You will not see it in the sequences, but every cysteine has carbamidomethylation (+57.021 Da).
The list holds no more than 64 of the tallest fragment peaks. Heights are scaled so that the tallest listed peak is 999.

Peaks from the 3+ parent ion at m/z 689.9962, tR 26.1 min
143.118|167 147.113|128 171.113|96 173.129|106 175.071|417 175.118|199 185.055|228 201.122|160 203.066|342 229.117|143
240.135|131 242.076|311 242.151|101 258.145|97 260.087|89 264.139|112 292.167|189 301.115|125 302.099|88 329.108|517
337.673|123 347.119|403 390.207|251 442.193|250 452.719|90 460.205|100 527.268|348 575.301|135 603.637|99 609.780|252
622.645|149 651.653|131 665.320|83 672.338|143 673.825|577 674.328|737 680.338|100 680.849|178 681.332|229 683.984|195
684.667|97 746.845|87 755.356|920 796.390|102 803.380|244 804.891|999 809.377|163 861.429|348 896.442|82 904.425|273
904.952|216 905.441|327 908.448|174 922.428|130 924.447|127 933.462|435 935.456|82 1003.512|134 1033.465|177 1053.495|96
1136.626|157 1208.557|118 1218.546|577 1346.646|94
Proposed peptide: DSGSIVYKGQETEFHNTR
Reliability: 0.99
Mods: none
Elemental formula: C88H134N26O32
Error: +0.5 ppm
Explained intensity: 79%
Neutral mass: 2066.967 Da
Stretches of unproven order: G9-Q10, N16-T17
Fragment assignments: 175.118 y1 | 390.207 y3 | 527.268 y4 | 264.139 y4++ | 674.328 y5 | 337.673 y5++ | 803.380 y6 | 904.425 y7 | 452.719 y7++ | 1033.465 y8 | 1218.546 y10 | 609.780 y10++ | 1346.646 y11 | 673.825 y11++ | 755.356 y12++ | 804.891 y13++ | 861.429 y14++ | 904.952 y15++ | 603.637 y15+++ | 933.462 y16++ | 622.645 y16+++ | 651.653 y17+++ | 203.066 b2 | 260.087 b3 | 347.119 b4 | 460.205 b5 | 665.320 y11-NH3++ | 746.845 y12-NH3++ | 796.390 y13-NH3++ | 896.442 y15-NH3++ | 924.447 y16-H2O++ | 185.055 b2-H2O | 242.076 b3-H2O | 329.108 b4-H2O | 442.193 b5-H2O | 175.071 a2 | 683.984 precursor-H2O+++ | 173.129 internal SI-CO | 201.122 internal SI | 240.135 internal GSI-H2O | 258.145 internal GSI | 292.167 internal YK

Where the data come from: Digestion of the proteins employed trypsin.